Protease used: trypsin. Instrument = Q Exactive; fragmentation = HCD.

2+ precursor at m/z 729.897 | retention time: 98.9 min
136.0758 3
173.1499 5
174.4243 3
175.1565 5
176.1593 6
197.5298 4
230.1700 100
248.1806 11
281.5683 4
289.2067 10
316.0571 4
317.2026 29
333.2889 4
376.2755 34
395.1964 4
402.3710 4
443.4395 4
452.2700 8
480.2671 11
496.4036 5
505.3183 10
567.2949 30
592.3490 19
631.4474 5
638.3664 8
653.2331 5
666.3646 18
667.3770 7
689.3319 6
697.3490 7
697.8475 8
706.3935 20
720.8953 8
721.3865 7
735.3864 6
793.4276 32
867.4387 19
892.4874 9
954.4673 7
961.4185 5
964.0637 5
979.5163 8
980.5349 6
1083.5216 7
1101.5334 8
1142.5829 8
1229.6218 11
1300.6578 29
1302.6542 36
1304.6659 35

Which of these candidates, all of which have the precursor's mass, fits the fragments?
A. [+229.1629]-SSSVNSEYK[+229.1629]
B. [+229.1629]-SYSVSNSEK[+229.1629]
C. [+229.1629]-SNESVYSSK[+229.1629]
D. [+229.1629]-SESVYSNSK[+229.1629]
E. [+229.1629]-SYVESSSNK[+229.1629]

Candidate B.

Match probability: 0.99
Assigned peaks: 230.17: cleaved tag; 376.28: y1; 793.43: y5; 567.29: b3; 317.20: b1; 706.39: y4; 592.35: y3; 867.44: b6; 666.36: b4; 480.27: b2; 289.21: a1; 505.32: y2; 892.49: y6; 452.27: a2; 1142.58: y8; 638.37: a4; 720.90: prec-H2O 2+; 979.52: y7; 954.47: b7; 721.39: prec-NH3 2+; 1083.52: b8; 735.39: b5-H2O; 136.08: imm. Y